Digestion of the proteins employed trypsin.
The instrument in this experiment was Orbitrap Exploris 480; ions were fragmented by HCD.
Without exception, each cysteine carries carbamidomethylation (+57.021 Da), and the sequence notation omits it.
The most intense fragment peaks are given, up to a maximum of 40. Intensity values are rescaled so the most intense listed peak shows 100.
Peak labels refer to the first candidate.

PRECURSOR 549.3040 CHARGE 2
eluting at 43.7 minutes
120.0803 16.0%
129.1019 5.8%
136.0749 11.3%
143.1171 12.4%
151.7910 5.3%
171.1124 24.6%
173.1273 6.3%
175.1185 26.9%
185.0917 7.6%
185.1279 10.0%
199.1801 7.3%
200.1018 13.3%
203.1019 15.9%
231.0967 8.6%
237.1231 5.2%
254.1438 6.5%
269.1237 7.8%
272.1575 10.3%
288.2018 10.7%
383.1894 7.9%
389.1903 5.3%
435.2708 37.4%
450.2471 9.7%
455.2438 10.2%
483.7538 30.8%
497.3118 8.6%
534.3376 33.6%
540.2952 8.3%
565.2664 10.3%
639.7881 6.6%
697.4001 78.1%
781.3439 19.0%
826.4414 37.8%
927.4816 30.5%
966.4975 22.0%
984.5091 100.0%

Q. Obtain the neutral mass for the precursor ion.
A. The neutral mass is 1096.593 Da, from (m/z − 1.00728) × 2.

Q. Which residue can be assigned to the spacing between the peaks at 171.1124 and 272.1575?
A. The step is 101.0451; threonine (T) has residue mass 101.0477 and matches it.

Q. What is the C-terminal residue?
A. Arginine, symbol R.

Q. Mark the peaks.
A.
120.08	imm. F
136.07	imm. Y
143.12	a2
171.11	b2
175.12	y1
203.10	internal-TE-CO
231.10	internal-TE
272.16	b3
288.20	y2
383.19	b4-H2O
435.27	y3
455.24	y7-H2O^2
483.75	y8-H2O^2
534.34	y4
540.30	precursor-H2O^2
697.40	y5
826.44	y6
927.48	y7
966.50	y8-H2O
984.51	y8

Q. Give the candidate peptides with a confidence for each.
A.
1) IGTEYVFLR [0.99]

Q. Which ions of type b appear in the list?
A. b2 and b3.